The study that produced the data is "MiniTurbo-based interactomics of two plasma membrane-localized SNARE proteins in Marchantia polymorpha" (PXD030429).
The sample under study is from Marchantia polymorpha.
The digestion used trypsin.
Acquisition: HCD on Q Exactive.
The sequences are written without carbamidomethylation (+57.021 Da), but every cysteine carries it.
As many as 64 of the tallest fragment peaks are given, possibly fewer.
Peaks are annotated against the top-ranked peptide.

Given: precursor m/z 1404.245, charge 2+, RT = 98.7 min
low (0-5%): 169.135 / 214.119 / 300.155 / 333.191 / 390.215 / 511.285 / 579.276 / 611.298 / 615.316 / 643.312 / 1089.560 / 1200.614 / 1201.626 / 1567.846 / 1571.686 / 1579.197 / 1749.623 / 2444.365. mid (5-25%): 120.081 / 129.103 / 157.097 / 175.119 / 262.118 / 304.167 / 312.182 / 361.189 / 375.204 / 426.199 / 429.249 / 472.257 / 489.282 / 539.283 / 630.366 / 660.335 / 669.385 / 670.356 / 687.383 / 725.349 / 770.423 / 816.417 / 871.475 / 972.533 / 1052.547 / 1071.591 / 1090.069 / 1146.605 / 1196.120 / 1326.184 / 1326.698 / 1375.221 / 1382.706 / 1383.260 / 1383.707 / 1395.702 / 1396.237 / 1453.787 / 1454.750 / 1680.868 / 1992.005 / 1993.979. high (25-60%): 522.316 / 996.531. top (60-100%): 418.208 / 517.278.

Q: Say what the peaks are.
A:
ion	m/z
y1	175.12
y2	312.18
y4	522.32
y5	669.39
y6	770.42
y7	871.48
y8	972.53
y9	1071.59
y10	1200.61
y13	1453.79
y18(2+)	996.53
y20(2+)	1089.56
y24(2+)	1326.18
b1	157.10
b2	304.17
b3	418.21
b4	517.28
b5	630.37
b6	687.38
b7	816.42
y19-17(2+)	1052.55
b6-17	670.36
a1	129.10
a3	390.22
a4	489.28
p-17(2+)	1395.70
internal NV	214.12
internal FN	262.12
internal LGE	300.16
internal FNV	361.19
internal PVDN	426.20
internal PVDNL	539.28
Imm-F	120.08
y20(2+)+i	1090.07
y10+i	1201.63

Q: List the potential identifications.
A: {"[Carbamyl]-IFNVLGEPVDNLGPVEVTTTFPIHR": 0.90}

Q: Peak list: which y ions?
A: y1, y2, y4, y5, y6, y7, y8, y9, y10, y13, y18, y20 and y24.

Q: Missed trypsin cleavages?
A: Zero.